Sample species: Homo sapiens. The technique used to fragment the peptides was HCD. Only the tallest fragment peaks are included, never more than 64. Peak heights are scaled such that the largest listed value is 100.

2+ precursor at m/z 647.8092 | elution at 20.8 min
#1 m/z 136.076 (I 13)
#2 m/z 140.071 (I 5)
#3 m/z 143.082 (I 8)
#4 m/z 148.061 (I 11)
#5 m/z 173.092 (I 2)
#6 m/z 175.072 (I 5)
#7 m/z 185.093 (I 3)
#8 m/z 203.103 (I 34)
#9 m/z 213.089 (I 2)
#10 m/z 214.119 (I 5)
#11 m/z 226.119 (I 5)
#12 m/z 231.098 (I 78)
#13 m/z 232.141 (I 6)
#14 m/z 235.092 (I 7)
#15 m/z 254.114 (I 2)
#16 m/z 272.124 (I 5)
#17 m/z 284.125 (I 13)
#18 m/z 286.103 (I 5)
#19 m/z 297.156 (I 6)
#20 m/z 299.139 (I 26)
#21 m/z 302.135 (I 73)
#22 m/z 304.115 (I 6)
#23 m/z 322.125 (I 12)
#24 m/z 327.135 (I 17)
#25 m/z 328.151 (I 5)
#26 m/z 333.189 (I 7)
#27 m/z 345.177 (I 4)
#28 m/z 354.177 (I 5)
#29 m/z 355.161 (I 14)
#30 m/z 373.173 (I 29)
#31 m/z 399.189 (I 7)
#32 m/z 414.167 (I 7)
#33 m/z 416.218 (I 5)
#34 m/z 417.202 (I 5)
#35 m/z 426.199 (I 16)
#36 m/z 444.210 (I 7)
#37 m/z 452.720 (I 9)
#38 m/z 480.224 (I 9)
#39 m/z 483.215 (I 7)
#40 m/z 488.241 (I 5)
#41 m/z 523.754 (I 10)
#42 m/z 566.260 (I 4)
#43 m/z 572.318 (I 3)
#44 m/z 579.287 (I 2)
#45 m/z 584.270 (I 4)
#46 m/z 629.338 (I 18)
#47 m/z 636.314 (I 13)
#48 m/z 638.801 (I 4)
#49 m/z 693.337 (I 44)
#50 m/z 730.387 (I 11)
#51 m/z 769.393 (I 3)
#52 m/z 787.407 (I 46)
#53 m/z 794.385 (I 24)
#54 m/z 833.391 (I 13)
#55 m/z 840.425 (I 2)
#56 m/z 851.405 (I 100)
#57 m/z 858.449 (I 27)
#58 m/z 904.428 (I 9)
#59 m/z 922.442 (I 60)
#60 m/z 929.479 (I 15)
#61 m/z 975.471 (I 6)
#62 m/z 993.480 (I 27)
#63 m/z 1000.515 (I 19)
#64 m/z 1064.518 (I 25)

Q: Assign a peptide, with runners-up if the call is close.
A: TEAAAGTGGVM[Oxidation]TGR
Reliability: 0.99

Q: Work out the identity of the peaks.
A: y9 at 851.41, b2 at 231.10, b3 at 302.14, y10 at 922.44, y9-CH4SO at 787.41, y7 at 693.34, a2 at 203.10, b4 at 373.17, y11 at 993.48, y10-CH4SO at 858.45, y12 at 1064.52, y8 at 794.39, y12-CH4SO at 1000.52, y7-CH4SO at 629.34, y11-CH4SO at 929.48, b4-H2O at 355.16, b3-H2O at 284.13, y6 at 636.31, y9-H2O at 833.39, y8-CH4SO at 730.39, y12-H2O++ at 523.75, y10-H2O++ at 452.72, y10-H2O at 904.43, y4 at 480.22, int. AA at 143.08, b5 at 444.21, y3 at 333.19, y2 at 232.14, y11-H2O at 975.47, y9-H2O++ at 417.20, a5 at 416.22, y11-H2O++ at 488.24, int. AAA at 214.12, int. EAA at 272.12, a4 at 345.18, b7-H2O at 584.27, precursor-H2O++ at 638.80, y6-CH4SO at 572.32, int. EAA-H2O at 254.11, b2-H2O at 213.09

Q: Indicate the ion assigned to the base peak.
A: The peak at m/z 851.405 comes from y9, that is, the last 9 residues (GTGGVMTGR), charge 1+.

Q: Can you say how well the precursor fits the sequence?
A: The deviation from the calculated m/z of 647.8064 is +4.3 ppm.

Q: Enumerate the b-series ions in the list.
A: b2, b3, b4 and b5.

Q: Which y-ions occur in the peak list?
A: y2, y3, y4, y6, y7, y8, y9, y10, y11 and y12.